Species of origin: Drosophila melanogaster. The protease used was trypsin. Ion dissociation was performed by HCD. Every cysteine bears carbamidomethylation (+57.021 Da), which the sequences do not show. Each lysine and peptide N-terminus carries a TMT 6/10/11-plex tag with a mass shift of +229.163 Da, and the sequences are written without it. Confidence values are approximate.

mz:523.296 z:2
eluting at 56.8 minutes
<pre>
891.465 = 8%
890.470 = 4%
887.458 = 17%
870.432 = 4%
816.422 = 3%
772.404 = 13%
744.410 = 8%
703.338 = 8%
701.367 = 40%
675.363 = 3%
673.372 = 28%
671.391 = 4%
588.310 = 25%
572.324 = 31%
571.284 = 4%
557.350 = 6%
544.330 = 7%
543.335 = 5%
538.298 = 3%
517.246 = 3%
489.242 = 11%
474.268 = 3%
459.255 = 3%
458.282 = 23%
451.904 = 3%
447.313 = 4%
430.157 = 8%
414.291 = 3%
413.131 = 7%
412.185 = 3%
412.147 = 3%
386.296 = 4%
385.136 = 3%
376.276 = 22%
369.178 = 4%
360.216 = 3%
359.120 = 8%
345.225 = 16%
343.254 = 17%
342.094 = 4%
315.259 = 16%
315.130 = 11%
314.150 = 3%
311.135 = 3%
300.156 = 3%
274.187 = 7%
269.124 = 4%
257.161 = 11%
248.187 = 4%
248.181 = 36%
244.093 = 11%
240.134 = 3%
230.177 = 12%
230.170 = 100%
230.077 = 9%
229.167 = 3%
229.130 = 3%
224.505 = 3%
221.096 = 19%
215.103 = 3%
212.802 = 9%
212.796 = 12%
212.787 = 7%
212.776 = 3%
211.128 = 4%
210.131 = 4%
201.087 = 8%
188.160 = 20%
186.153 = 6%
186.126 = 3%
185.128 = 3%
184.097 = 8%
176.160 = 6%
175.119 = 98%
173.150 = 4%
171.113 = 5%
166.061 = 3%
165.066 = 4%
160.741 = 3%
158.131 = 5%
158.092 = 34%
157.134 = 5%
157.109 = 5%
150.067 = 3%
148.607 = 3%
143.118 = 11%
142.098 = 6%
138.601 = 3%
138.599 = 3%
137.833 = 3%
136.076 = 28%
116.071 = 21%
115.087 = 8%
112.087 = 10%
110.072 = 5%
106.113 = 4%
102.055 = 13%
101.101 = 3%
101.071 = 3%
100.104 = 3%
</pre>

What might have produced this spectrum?
IDNEAVR
Match confidence: 99%
Close rivals: none

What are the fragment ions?
102.06 (immonium E), 112.09 (immonium R-NH3), 157.11 (y1-H2O), 158.09 (y1-NH3), 175.12 (y1), 230.17 (cleaved tag), 257.16 (y2-NH3), 274.19 (y2), 300.16 (internal EAV), 315.13 (internal NEA), 315.26 (a1), 343.25 (b1), 345.23 (y3), 359.12 (internal DNE), 430.16 (internal DNEA), 458.28 (b2), 474.27 (y4), 544.33 (a3), 571.28 (y5-NH3), 572.32 (b3), 588.31 (y5), 673.37 (a4), 701.37 (b4), 703.34 (y6), 744.41 (a5), 772.40 (b5)

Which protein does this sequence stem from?
Transcription initiation factor TFIID subunit 7 (Taf7, Q9VHY5), residues 208 to 214; number of other genes with the same peptide: 1.

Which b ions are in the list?
b1, b2, b3, b4 and b5.

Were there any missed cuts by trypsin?
Missed cleavages: none.